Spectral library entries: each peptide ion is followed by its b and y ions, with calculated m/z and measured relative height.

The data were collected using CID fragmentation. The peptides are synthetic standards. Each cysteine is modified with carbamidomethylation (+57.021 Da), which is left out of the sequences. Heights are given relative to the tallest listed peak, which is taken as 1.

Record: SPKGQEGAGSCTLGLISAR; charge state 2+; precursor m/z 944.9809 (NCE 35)
313.187; 0.03 (b(3))
333.188; 0.05 (y(3))
370.208; 0.01 (b(4))
446.272; 0.06 (y(4))
450.215; 0.01 (b(10)^2)
498.267; 0.04 (b(5))
539.290; 0.01 (y(10)^2)
559.356; 0.02 (y(5))
567.800; 0.01 (y(11)^2)
580.754; 0.01 (b(12)^2)
603.319; 0.01 (y(12)^2)
616.378; 0.16 (y(6))
627.310; 0.10 (b(6))
637.296; 0.01 (b(13)^2)
665.806; 0.01 (b(14)^2)
684.331; 0.04 (b(7))
696.351; 0.02 (y(14)^2)
722.348; 0.01 (b(15)^2)
729.462; 0.08 (y(7))
755.368; 0.09 (b(8))
760.380; 0.04 (y(15)^2)
778.891; 0.02 (b(16)^2)
788.891; 0.04 (y(16)^2)
812.390; 0.08 (b(9))
822.406; 0.02 (b(17)^2)
830.509; 0.09 (y(8))
852.939; 1.00 (y(17)^2)
857.925; 0.05 (b(18)^2)
899.422; 0.10 (b(10))
901.465; 0.24 (y(18)^2)
990.540; 0.09 (y(9))
1059.452; 0.02 (b(11))
1077.572; 0.10 (y(10))
1134.594; 0.31 (y(11))
1160.500; 0.02 (b(12))
1205.631; 0.09 (y(12))
1262.652; 0.39 (y(13))
1273.584; 0.09 (b(13))
1330.606; 0.02 (b(14))
1391.695; 0.18 (y(14))
1443.690; 0.07 (b(15))
1519.753; 0.06 (y(15))
1556.774; 0.11 (b(16))
1576.775; 0.29 (y(16))
1643.806; 0.03 (b(17))
1704.870; 0.04 (y(17))
1714.843; 0.05 (b(18))

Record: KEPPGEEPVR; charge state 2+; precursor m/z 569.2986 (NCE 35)
175.119; 0.01 (y(1))
255.140; 0.01 (b(5)^2)
258.145; 0.01 (b(2))
274.187; 0.01 (y(2))
315.166; 0.01 (y(5)^2)
355.198; 0.01 (b(3))
371.240; 0.03 (y(3))
384.182; 0.01 (b(7)^2)
392.203; 0.09 (y(7)^2)
432.709; 0.01 (b(8)^2)
440.730; 1.00 (y(8)^2)
452.250; 0.01 (b(4))
482.243; 0.01 (b(9)^2)
500.283; 0.03 (y(4))
505.251; 0.02 (y(9)^2)
509.272; 0.01 (b(5))
629.325; 0.01 (y(5))
638.314; 0.01 (b(6))
686.347; 0.02 (y(6))
767.357; 0.01 (b(7))
783.400; 0.05 (y(7))
864.410; 0.01 (b(8))
880.452; 0.22 (y(8))
963.478; 0.01 (b(9))
1009.495; 0.05 (y(9))

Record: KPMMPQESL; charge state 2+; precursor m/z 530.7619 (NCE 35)
219.134; 0.23 (y(2))
226.155; 0.12 (b(2))
293.148; 0.01 (b(5)^2)
348.177; 0.07 (y(3))
357.177; 0.12 (b(6)^2)
357.195; 0.12 (b(3))
421.699; 0.12 (b(7)^2)
465.215; 0.50 (b(8)^2)
476.235; 0.02 (y(4))
488.236; 1.00 (b(4))
573.288; 0.81 (y(5))
585.289; 0.04 (b(5))
704.328; 0.12 (y(6))
713.347; 0.29 (b(6))
835.369; 0.05 (y(7))
842.390; 0.49 (b(7))
929.422; 0.20 (b(8))
932.422; 0.03 (y(8))

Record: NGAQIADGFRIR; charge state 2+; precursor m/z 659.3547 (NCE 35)
243.109; 0.07 (b(3))
288.203; 0.03 (y(2))
371.167; 0.10 (b(4))
382.214; 0.01 (y(6)^2)
417.733; 0.01 (y(7)^2)
444.304; 0.01 (y(3))
474.275; 0.03 (y(8)^2)
484.251; 0.07 (b(5))
515.757; 0.01 (b(10)^2)
538.304; 0.06 (y(9)^2)
555.289; 0.04 (b(6))
572.299; 0.01 (b(11)^2)
573.823; 0.07 (y(10)^2)
591.373; 0.03 (y(4))
602.333; 0.07 (y(11)^2)
648.394; 1.00 (y(5))
670.315; 0.10 (b(7))
727.337; 0.01 (b(8))
763.421; 0.05 (y(6))
834.458; 0.04 (y(7))
874.405; 0.01 (b(9))
947.542; 0.02 (y(8))
1030.506; 0.05 (b(10))
1075.601; 0.02 (y(9))
1143.591; 0.10 (b(11))
1146.638; 0.01 (y(10))
1203.659; 0.01 (y(11))

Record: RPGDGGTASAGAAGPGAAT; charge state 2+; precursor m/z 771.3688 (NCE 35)
254.161; 0.01 (b(2))
262.140; 0.01 (y(3))
311.183; 0.01 (b(3))
319.161; 0.01 (y(4))
400.188; 0.01 (b(9)^2)
416.214; 0.12 (y(5))
426.210; 0.04 (b(4))
464.218; 0.01 (b(11)^2)
473.235; 0.19 (y(6))
483.231; 0.01 (b(5))
535.255; 0.01 (b(13)^2)
540.253; 0.01 (b(6))
544.273; 0.09 (y(7))
563.765; 0.01 (b(14)^2)
612.292; 0.01 (b(15)^2)
615.310; 0.03 (y(8))
640.803; 0.13 (b(16)^2)
641.300; 0.13 (b(7))
672.331; 0.06 (y(9))
676.321; 0.67 (b(17)^2)
711.840; 1.00 (b(18)^2)
712.337; 1.00 (b(8))
743.368; 0.04 (y(10))
799.369; 0.06 (b(9))
830.400; 0.04 (y(11))
870.406; 0.09 (b(10))
901.437; 0.01 (y(12))
927.428; 0.04 (b(11))
998.465; 0.21 (b(12))
1002.485; 0.01 (y(13))
1059.506; 0.01 (y(14))
1069.502; 0.43 (b(13))
1116.528; 0.03 (y(15))
1126.524; 0.26 (b(14))
1223.576; 0.01 (b(15))
1231.555; 0.01 (y(16))
1280.598; 0.01 (b(16))
1288.576; 0.03 (y(17))
1351.635; 0.01 (b(17))
1385.629; 0.01 (y(18))
1422.672; 0.01 (b(18))

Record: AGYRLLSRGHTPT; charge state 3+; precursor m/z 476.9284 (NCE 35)
217.118; 0.57 (y(2))
228.116; 0.01 (y(4)^2)
281.161; 0.01 (b(5)^2)
292.129; 0.01 (b(3))
318.166; 0.10 (y(3))
334.677; 0.01 (y(6)^2)
337.703; 0.02 (b(6)^2)
378.193; 0.01 (y(7)^2)
381.219; 0.03 (b(7)^2)
434.735; 0.02 (y(8)^2)
448.230; 0.03 (b(4))
455.225; 0.03 (y(4))
459.269; 0.43 (b(8)^2)
487.780; 0.04 (b(9)^2)
491.277; 0.01 (y(9)^2)
512.246; 0.01 (y(5))
556.310; 0.48 (b(10)^2)
561.314; 0.02 (b(5))
569.328; 0.01 (y(10)^2)
606.833; 1.00 (b(11)^2)
650.860; 0.04 (y(11)^2)
655.360; 0.12 (b(12)^2)
668.347; 0.01 (y(6))
674.398; 0.02 (b(6))
679.370; 0.02 (y(12)^2)
755.379; 0.01 (y(7))
761.430; 0.01 (b(7))
868.464; 0.01 (y(8))
917.532; 0.01 (b(8))
974.553; 0.01 (b(9))